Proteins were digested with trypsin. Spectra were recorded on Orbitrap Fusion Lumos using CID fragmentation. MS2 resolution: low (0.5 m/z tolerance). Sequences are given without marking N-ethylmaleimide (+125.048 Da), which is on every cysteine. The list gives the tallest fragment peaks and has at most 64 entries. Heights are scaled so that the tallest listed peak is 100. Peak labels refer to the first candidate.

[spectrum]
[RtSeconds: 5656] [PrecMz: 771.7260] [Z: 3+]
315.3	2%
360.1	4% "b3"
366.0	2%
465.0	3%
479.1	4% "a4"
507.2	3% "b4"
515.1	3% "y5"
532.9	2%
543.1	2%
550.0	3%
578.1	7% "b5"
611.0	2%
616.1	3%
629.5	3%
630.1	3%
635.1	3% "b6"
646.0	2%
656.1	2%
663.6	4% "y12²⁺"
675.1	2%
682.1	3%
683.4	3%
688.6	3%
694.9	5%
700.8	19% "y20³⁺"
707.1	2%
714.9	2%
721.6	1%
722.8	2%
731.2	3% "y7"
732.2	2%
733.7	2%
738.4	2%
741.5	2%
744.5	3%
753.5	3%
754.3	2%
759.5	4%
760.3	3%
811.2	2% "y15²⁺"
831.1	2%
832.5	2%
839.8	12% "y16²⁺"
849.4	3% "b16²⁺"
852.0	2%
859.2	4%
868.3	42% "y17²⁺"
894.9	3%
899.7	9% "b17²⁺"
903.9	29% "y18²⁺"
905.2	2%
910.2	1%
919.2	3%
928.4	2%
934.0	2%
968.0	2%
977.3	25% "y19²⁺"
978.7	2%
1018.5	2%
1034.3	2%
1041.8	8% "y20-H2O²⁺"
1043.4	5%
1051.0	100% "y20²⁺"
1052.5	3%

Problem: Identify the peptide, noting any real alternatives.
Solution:
#1 VIFFAGGTGHPYFSTDTGAVLR (confidence 99%)

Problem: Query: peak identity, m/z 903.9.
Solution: The peak at m/z 903.9 comes from y18²⁺, that is, the last 18 residues (AGGTGHPYFSTDTGAVLR), charge 2+.

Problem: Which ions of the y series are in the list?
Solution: y5, y7, y12, y15, y16, y17, y18, y19 and y20.